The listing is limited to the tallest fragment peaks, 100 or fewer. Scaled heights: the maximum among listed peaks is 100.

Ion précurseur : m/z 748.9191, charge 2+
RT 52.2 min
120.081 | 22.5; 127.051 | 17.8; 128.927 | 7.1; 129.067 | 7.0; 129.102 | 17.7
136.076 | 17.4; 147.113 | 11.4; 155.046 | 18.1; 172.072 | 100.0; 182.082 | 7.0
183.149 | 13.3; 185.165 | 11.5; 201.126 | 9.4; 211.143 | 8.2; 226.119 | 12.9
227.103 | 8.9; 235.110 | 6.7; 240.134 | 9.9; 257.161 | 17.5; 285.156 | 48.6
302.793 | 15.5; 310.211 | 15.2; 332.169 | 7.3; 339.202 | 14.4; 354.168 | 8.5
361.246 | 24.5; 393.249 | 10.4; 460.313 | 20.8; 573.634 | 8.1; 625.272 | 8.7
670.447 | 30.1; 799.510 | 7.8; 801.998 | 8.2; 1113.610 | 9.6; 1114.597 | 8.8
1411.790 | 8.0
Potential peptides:
1. GNLVDAEGAPIVTLK - 99%
Precursor mass error: -0.6 ppm; Explained intensity: 64%; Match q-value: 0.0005; Neutral mass: 1495.824 Da; Specificity: one end was not made by the enzyme; Residues the ladder does not order: G1-N2, D5-A9, P10-I11, T13-L14
Fragment matches:
m/z 147.113: y1
m/z 361.246: y3
m/z 460.313: y4
m/z 670.447: y6
m/z 1113.610: y11
m/z 172.072: b2
m/z 285.156: b3
m/z 129.102: y1-H2O
m/z 155.046: b2-NH3
m/z 257.161: a3
m/z 129.067: int. GA
m/z 183.149: int. PI-CO
m/z 211.143: int. PI
m/z 226.119: int. GAP
m/z 310.211: int. PIV
m/z 339.202: int. GAPI

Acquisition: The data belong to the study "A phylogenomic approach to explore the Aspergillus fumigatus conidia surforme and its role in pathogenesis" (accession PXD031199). The digesting enzyme was trypsin. Recorded on Q Exactive HF.